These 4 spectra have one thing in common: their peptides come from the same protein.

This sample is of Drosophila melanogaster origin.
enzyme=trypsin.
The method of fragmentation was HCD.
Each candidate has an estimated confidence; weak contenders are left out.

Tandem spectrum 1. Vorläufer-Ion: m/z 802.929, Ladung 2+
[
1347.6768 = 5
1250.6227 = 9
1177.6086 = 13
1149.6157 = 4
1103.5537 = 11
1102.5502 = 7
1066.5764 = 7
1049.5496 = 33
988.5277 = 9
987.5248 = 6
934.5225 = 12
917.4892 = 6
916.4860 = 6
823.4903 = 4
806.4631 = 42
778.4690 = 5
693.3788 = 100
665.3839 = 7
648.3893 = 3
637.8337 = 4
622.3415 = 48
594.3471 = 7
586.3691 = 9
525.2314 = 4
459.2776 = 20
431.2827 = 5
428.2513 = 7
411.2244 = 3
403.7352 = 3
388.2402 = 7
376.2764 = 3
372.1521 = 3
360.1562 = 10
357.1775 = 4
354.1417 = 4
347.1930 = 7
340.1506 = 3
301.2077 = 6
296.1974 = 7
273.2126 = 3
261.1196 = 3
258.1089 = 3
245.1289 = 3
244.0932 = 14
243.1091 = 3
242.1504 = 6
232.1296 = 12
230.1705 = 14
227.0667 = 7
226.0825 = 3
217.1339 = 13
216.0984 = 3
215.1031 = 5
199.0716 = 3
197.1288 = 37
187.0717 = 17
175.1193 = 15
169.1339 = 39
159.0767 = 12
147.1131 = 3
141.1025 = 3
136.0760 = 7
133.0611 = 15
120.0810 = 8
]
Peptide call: [TMT6plex]-ASAYALQDQPVVN
Match confidence: 0.99
Annotation:
* 133.0611 = y1
* 232.1296 = y2
* 428.2513 = y4
* 301.2077 = b1
* 388.2402 = b2
* 459.2776 = b3
* 622.3415 = b4
* 693.3788 = b5
* 806.4631 = b6
* 934.5225 = b7
* 1049.5496 = b8
* 1177.6086 = b9
* 215.1031 = y2-NH3
* 411.2244 = y4-NH3
* 917.4892 = b7-NH3
* 273.2126 = a1
* 431.2827 = a3
* 594.3471 = a4
* 665.3839 = a5
* 778.4690 = a6
* 1149.6157 = a9
* 159.0767 = int. SA
* 169.1339 = int. PV-CO
* 197.1288 = int. PV
* 216.0984 = int. QD-CO
* 242.1504 = int. LQ
* 244.0932 = int. QD
* 296.1974 = int. PVV
* 357.1775 = int. LQD
* 372.1521 = int. QDQ
* 136.0760 = imm. Y
* 230.1705 = cleaved tag

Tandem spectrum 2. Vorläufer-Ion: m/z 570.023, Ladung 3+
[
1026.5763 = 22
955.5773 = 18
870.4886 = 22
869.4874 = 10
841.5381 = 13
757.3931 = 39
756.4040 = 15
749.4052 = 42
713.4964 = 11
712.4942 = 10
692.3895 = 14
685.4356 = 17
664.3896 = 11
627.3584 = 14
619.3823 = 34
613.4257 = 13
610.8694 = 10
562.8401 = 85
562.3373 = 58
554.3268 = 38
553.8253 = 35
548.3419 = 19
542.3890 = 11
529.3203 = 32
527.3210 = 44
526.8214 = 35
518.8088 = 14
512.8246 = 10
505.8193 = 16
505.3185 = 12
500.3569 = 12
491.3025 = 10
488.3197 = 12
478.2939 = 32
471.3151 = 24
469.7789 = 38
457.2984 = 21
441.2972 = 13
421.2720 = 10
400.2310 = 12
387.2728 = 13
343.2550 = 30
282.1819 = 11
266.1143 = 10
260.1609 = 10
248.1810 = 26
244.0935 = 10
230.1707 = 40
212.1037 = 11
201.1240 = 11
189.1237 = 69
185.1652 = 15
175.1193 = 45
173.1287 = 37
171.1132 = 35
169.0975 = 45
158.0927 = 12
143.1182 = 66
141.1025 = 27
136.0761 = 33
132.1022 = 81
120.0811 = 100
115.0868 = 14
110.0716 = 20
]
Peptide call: IK[TMT6plex]AAVENPAIIVAGL
Match confidence: 0.99
Annotation:
* 132.1022 = y1
* 189.1237 = y2
* 260.1609 = y3
* 542.3890 = b3
* 613.4257 = b4
* 712.4942 = b5
* 841.5381 = b6
* 421.2720 = b6^2+
* 955.5773 = b7
* 478.2939 = b7^2+
* 526.8214 = b8^2+
* 562.3373 = b9^2+
* 171.1132 = y2-H2O
* 469.7789 = b7-NH3^2+
* 553.8253 = b9-NH3^2+
* 282.1819 = int. PAI
* 230.1707 = cleaved tag
* 527.3210 = b8^2+ isotope
* 554.3268 = b9-NH3^2+ isotope

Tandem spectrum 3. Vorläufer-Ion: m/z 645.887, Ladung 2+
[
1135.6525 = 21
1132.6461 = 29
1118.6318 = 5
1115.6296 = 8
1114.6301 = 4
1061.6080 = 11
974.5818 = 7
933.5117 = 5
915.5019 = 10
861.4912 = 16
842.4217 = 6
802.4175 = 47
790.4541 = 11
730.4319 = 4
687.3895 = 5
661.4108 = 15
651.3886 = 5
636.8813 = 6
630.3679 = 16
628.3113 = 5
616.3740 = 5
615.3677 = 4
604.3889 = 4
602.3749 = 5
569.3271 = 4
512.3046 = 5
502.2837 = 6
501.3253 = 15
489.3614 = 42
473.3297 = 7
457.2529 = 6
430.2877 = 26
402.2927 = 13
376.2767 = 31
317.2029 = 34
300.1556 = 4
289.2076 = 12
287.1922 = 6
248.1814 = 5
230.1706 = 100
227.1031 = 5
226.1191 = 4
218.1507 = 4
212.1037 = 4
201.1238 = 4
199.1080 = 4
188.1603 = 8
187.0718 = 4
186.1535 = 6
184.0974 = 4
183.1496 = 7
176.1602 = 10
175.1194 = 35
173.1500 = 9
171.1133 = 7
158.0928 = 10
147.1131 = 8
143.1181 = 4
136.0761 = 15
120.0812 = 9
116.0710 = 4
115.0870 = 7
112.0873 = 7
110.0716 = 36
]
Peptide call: [TMT6plex]-SIAEGDIK[TMT6plex]
Match confidence: 0.99
Annotation:
* 376.2767 = y1
* 489.3614 = y2
* 604.3889 = y3
* 661.4108 = y4
* 790.4541 = y5
* 861.4912 = y6
* 974.5818 = y7
* 317.2029 = b1
* 430.2877 = b2
* 501.3253 = b3
* 630.3679 = b4
* 687.3895 = b5
* 802.4175 = b6
* 915.5019 = b7
* 289.2076 = a1
* 402.2927 = a2
* 473.3297 = a3
* 602.3749 = a4
* 636.8813 = precursor-H2O^2+
* 187.0718 = int. EG
* 230.1706 = cleaved tag

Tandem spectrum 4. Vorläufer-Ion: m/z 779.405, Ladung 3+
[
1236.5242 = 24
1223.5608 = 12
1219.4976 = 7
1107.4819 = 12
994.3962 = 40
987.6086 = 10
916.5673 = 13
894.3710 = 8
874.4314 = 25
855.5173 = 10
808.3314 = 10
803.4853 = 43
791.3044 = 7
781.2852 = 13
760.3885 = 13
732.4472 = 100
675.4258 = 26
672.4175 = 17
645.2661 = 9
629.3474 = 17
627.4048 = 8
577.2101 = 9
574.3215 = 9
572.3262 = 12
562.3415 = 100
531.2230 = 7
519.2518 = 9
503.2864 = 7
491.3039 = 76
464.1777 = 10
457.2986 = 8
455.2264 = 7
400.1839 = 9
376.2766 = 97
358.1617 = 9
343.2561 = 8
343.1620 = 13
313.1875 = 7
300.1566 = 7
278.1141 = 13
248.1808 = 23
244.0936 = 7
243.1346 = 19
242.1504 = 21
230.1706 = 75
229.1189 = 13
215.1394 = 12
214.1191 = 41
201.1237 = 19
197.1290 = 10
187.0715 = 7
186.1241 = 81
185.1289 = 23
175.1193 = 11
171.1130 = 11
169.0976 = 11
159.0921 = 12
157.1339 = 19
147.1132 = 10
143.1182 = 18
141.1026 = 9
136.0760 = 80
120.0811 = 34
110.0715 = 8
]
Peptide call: NVEGMNYADIEIALAGLADK[TMT6plex]
Match confidence: 0.99
Annotation:
* 376.2766 = y1
* 491.3039 = y2
* 562.3415 = y3
* 675.4258 = y4
* 732.4472 = y5
* 803.4853 = y6
* 916.5673 = y7
* 987.6086 = y8
* 214.1191 = b2
* 343.1620 = b3
* 400.1839 = b4
* 531.2230 = b5
* 645.2661 = b6
* 808.3314 = b7
* 994.3962 = b9
* 1107.4819 = b10
* 1236.5242 = b11
* 791.3044 = b7-NH3
* 1219.4976 = b11-NH3
* 186.1241 = a2
* 143.1182 = int. GL-CO
* 157.1339 = int. IA-CO
* 171.1130 = int. GL
* 185.1289 = int. IA
* 187.0715 = int. EG
* 201.1237 = int. VE-CO
* 215.1394 = int. IE-CO
* 229.1189 = int. VE
* 242.1504 = int. LAG
* 243.1346 = int. IE
* 278.1141 = int. NY
* 300.1566 = int. ADI
* 313.1875 = int. ALAG
* 358.1617 = int. DIE
* 464.1777 = int. NYAD
* 136.0760 = imm. Y
* 230.1706 = cleaved tag

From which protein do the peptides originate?
Dihydrolipoyllysine-residue succinyltransferase component of 2-oxoglutarate dehydrogenase complex, mitochondrial (Dlst, Q9VGQ1).

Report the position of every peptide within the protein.
SIAEGDIK (87-94), ASAYALQDQPVVN (304-316), NVEGMNYADIEIALAGLADK (349-368), IKAAVENPAIIVAGL (454-468).

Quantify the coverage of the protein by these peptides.
Coverage = 56/468 residues = 12%.